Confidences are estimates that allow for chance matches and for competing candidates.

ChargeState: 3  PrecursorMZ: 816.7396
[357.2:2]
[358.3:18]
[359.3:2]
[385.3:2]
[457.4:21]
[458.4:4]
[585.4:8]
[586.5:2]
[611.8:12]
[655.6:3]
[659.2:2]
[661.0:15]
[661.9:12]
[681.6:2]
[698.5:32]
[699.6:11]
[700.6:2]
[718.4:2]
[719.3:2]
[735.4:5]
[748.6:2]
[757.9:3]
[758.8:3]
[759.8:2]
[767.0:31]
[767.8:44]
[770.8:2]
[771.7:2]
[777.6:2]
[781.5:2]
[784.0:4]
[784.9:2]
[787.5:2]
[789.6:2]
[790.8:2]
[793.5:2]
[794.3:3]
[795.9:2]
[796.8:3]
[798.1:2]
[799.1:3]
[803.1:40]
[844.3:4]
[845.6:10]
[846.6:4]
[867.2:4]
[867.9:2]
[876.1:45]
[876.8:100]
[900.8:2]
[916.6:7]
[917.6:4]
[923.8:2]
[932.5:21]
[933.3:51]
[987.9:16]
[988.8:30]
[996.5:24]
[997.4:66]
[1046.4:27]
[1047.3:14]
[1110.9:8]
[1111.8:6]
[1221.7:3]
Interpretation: (carb)-GGAEVQIFAPDVPQM(ox)HVIDHTK
Reliability: 85%
Elemental formula: C107H166N30O34S
Monoisotopic mass: 2447.1903 Da
Precursor mass error: +2.7 ppm
Bond coverage: 10 of 21
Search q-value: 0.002
Order not shown by the fragments: G1-A3, P10-D11, P13-D19, H20-K22
Explained peaks:
[357.2:2] <none>
[358.3:18] <b4>
[359.3:2] <b4 M+1>
[385.3:2] <y3>
[457.4:21] <b5>
[458.4:4] <b5 M+1>
[585.4:8] <b6>
[586.5:2] <b6 M+1>
[611.8:12] <y10++>
[655.6:3] <none>
[659.2:2] <none>
[661.0:15] <y11++>
[661.9:12] <none>
[681.6:2] <none>
[698.5:32] <b7>
[699.6:11] <b7 M+1>
[700.6:2] <none>
[718.4:2] <none>
[719.3:2] <none>
[735.4:5] <none>
[748.6:2] <none>
[757.9:3] <none>
[758.8:3] <none>
[759.8:2] <none>
[767.0:31] <y13++>
[767.8:44] <none>
[770.8:2] <none>
[771.7:2] <none>
[777.6:2] <none>
[781.5:2] <none>
[784.0:4] <none>
[784.9:2] <none>
[787.5:2] <none>
[789.6:2] <none>
[790.8:2] <none>
[793.5:2] <y14-H2O++>
[794.3:3] <none>
[795.9:2] <none>
[796.8:3] <none>
[798.1:2] <none>
[799.1:3] <none>
[803.1:40] <none>
[844.3:4] <none>
[845.6:10] <b8>
[846.6:4] <b8 M+1>
[867.2:4] <y15-H2O++>
[867.9:2] <none>
[876.1:45] <y15++>
[876.8:100] <none>
[900.8:2] <none>
[916.6:7] <b9>
[917.6:4] <b9 M+1>
[923.8:2] <none>
[932.5:21] <y16++>
[933.3:51] <none>
[987.9:16] <y17-H2O++ or y17-NH3++>
[988.8:30] <none>
[996.5:24] <y8 or y17++>
[997.4:66] <none>
[1046.4:27] <y18++>
[1047.3:14] <none>
[1110.9:8] <y19++>
[1111.8:6] <none>
[1221.7:3] <y10>

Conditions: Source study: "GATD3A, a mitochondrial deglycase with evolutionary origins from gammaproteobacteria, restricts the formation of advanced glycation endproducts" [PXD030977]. The sample analysed here came from Mus musculus. The study characterises GATD3A, an evolutionarily conserved mitochondrial matrix deglycase, and its interaction partners. This dataset holds anti-FLAG co-immunoprecipitations of endogenously FLAG-tagged GATD3A from mouse heart left ventricular mitochondria, in three replicate experiments without a control group. Heart mitochondria isolated by differential centrifugation, digitonin/NP-40 lysis, anti-FLAG magnetic bead IP with FLAG peptide elution, urea solubilisation, DTT/iodoacetamide, trypsin digestion, C18 ZipTip; nanoLC C18 50 cm, 60 min gradient, Orbitrap Fusion Lumos. Conditions of this sample: strain: C57BL/6J; material: heart left ventricle mitochondria; genotype: Gatd3a FLAG knock-in (homozygous); extract: anti-FLAG co-immunoprecipitation of GATD3A. The protein sample was treated with trypsin for digestion. Acquired on Orbitrap Fusion Lumos with CID. Low-resolution MS/MS; allow 0.5 m/z on fragment masses.